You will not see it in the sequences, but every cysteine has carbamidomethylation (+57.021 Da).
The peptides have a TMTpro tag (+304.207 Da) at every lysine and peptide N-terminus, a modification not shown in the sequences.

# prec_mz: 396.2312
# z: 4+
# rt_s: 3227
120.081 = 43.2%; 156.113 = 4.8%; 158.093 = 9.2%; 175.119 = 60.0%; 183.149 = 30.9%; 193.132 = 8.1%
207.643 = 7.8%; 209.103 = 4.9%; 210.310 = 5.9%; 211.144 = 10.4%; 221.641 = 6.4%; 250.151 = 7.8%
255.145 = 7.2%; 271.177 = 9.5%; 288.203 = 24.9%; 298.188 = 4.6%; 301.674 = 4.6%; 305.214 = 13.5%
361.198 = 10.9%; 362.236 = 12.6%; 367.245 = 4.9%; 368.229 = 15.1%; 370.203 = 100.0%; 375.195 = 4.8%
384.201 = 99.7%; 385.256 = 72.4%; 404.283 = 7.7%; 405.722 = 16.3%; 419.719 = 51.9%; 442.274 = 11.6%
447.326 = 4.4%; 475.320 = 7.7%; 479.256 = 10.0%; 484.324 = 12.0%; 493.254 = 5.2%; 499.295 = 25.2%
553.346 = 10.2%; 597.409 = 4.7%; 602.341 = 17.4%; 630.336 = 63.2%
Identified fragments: 175.119 = y1 +R; 288.203 = y2 +I; 385.256 = y3 +P; 193.132 = y3 2+; 484.324 = y4 +V; 597.409 = y5 +I; 442.274 = b1 +H; 221.641 = b1 2+; 499.295 = b2 +G; 250.151 = b2 2+; 630.336 = b3 +M; 384.201 = b4 2+ +H; 419.719 = b5 2+ +A; 493.254 = b6 2+ +F; 158.093 = y1-NH3; 271.177 = y2-NH3; 367.245 = y3-H2O; 368.229 = y3-NH3; 375.195 = b4-H2O 2+; 602.341 = a3; 183.149 = int(PI-CO); 209.103 = int(HA); 211.144 = int(PI); 120.081 = F immonium; 305.214 = whole tag
Sequence: HGMHAFIVPIR [0.99]
Error: +1.4 ppm
Share of listed intensity explained: 74%
Backbone bonds with an ion: 10 of 10
Taxon: Rattus norvegicus
Neutral mass: 1580.896 Da

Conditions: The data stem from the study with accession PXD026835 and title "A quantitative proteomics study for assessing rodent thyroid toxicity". Taxonomy: Rattus norvegicus. Sample conditions: strain: Wistar (RjHan:WI), male; material: liver; fraction: 1. Digestion protease: trypsin. Instrument = Q Exactive HF; fragmentation = HCD.